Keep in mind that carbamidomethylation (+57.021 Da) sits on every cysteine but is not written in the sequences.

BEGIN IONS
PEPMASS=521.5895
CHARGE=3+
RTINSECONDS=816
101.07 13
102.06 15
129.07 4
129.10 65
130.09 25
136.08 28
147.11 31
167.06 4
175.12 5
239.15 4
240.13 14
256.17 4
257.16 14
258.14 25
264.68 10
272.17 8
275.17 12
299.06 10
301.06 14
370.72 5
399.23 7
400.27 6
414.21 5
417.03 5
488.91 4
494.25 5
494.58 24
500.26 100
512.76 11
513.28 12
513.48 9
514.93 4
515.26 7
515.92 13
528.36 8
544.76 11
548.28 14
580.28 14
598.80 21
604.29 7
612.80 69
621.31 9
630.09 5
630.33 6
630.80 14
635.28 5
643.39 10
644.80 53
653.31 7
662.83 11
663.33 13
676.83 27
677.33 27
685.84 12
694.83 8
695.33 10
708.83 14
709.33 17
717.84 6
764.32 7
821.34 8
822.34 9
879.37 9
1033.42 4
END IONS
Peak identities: [(147.11, "y1 +K"), (275.17, "y2 +Q"), (604.29, "y5 +EAE"), (414.21, "b3 +REQ"), (544.76, "b8²⁺"), (580.28, "b9²⁺ +A"), (644.80, "b10²⁺ +E"), (708.83, "b11²⁺ +Q"), (129.10, "y1-H2O"), (130.09, "y1-NH3"), (257.16, "y2-H2O"), (258.14, "y2-NH3"), (694.83, "y11-H2O²⁺"), (500.26, "p-CH4SO³⁺"), (515.92, "p-NH3³⁺"), (101.07, "imm Q"), (102.06, "imm E"), (695.33, "y11-H2O²⁺ 13C"), (709.33, "b11²⁺ 13C")]
Suggested sequence: REQLM[Oxidation]REEAEQK
Match probability: 99%
PTMs: oxidation on M5
Molecular formula: C62H107N21O24S
Calculated mass: 1561.7519 Da
Mass error: -3.3 ppm
Bond coverage: 6 of 11
Residues whose order the peaks leave open: R1-Q3, L4-E7
Probably mixed in: GREEYEGPNKKPR (3+, m/z 520.60): y1 175.12, y2 272.17, y3 400.27, y4 528.36, b5 635.28, b6 764.32, b7 821.34

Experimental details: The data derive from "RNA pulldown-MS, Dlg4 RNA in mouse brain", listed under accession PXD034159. Source species: Mus musculus. The sample: material: brain lysate; extract: RNA pulldown eluate (biotin elution). Digested with trypsin. Note that the instrument was Q Exactive HF.